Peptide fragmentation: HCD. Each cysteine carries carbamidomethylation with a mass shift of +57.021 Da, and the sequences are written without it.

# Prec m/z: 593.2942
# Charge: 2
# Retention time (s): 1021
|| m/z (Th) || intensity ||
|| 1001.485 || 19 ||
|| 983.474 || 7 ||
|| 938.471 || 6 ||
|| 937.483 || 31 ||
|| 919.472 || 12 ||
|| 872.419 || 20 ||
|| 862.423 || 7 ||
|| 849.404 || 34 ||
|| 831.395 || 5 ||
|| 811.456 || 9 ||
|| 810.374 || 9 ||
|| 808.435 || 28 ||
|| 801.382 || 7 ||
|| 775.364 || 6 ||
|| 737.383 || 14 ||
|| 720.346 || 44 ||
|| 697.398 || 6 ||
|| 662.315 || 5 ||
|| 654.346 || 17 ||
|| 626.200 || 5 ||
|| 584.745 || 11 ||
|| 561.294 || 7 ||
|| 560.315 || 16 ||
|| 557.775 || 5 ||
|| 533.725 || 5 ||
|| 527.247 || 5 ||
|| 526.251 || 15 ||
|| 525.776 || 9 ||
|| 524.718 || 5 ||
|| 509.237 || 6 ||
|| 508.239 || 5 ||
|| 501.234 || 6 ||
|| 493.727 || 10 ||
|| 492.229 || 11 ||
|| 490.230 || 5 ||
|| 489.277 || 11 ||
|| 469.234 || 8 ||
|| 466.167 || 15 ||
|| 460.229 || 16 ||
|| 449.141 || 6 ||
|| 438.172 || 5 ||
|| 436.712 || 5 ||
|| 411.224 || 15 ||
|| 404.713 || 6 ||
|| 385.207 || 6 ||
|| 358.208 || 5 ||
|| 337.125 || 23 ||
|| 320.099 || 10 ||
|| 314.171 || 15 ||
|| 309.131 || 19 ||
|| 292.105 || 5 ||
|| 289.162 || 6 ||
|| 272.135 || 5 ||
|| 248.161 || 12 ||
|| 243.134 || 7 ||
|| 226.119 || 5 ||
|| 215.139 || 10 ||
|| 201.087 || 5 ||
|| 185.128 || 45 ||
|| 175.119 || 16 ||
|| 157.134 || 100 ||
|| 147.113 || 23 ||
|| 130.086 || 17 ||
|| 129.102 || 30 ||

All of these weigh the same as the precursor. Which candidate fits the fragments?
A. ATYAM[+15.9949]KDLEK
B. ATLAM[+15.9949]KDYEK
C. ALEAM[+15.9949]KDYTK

Result: C, ALEAM[+15.9949]KDYTK. Matched ions (b and y): 2 for A, 2 for B and 14 for C.

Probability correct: 99%
Explained peaks:
m/z 129.102: y1-H2O
m/z 130.086: y1-NH3
m/z 147.113: y1
m/z 157.134: a2
m/z 185.128: b2
m/z 248.161: y2
m/z 314.171: b3
m/z 385.207: b4
m/z 404.713: y7-CH4SO²⁺
m/z 411.224: y3
m/z 436.712: y7²⁺
m/z 469.234: y8-CH4SO²⁺
m/z 492.229: y8-H2O²⁺
m/z 501.234: y8²⁺
m/z 508.239: y4-H2O
m/z 525.776: y9-CH4SO²⁺
m/z 526.251: y4
m/z 557.775: y9²⁺
m/z 561.294: parent-CH4SO²⁺
m/z 654.346: y5
m/z 737.383: y6-CH4SO
m/z 775.364: b7
m/z 801.382: y6
m/z 872.419: y7